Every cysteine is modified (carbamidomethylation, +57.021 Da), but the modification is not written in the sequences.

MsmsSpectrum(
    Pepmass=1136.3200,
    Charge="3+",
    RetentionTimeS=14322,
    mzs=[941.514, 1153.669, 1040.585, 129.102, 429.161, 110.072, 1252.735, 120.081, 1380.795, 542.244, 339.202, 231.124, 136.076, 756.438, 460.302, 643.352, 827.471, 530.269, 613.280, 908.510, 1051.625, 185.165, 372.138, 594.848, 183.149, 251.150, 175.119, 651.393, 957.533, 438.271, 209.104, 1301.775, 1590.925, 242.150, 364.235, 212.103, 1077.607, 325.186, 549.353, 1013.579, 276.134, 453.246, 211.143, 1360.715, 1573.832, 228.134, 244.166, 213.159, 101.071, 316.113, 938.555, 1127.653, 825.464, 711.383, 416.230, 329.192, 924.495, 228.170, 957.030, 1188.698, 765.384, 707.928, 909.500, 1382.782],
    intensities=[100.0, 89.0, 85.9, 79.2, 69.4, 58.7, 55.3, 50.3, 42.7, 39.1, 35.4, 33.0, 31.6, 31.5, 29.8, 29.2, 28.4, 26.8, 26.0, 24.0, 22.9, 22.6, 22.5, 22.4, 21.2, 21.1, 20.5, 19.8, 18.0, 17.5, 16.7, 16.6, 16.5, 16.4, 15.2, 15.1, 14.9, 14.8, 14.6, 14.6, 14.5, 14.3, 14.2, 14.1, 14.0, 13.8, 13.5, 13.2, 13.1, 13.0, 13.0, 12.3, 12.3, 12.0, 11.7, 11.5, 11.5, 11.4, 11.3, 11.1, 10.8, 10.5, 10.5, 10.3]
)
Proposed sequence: IVKHAFEIIHLLTGENPLQVLVNAIINSGPR via the M+1 peak
Match probability: 0.90
Competing matches: none close
Mods: none | Chemical formula: C156H257N43O42 | Theoretical neutral mass: 3404.9296 Da | Matched intensity: 74% | Source protein: Small ribosomal subunit protein uS7 (RPS5, P46782) | Species: Homo sapiens | Neutral mass: 3405.938 Da (M+1 peak) | Stretches of unproven order: I1-V2, K3-A5, F6-E7, T13-N16, G29-P30
Identified fragments: [(175.119, "y1"), (329.192, "y3"), (416.230, "y4"), (530.269, "y5"), (643.352, "y6"), (756.438, "y7"), (827.471, "y8"), (941.514, "y9"), (1040.585, "y10"), (1153.669, "y11"), (1252.735, "y12"), (1380.795, "y13"), (1590.925, "y15"), (213.159, "b2"), (549.353, "b5"), (825.464, "b7"), (938.555, "b8"), (1051.625, "b9"), (1188.698, "b10"), (594.848, "b10++"), (1301.775, "b11"), (651.393, "b11++"), (707.928, "b12++"), (908.510, "b16++"), (957.030, "b17++"), (1013.579, "b18++"), (1077.607, "b19++"), (924.495, "y9-NH3"), (460.302, "b4-H2O"), (185.165, "a2"), (183.149, "int PL-CO"), (209.104, "int HA"), (211.143, "int PL"), (212.103, "int NP"), (228.134, "int QV"), (228.170, "int VK"), (242.150, "int LQ"), (251.150, "int IH"), (325.186, "int NPL"), (339.202, "int PLQ"), (364.235, "int IIH"), (438.271, "int PLQV"), (453.246, "int NPLQ"), (101.071, "Q immonium"), (110.072, "H immonium"), (120.081, "F immonium"), (957.533, "b17++ iso1")]

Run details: Sample organism: Homo sapiens. Sample conditions: material: peripheral blood mononuclear cells; treatment: inflammatory stimulation plus dexamethasone; extract: nuclear proteins; method: Q Exactive LC-MS/MS. Proteolysis: trypsin. Fragmentation: HCD.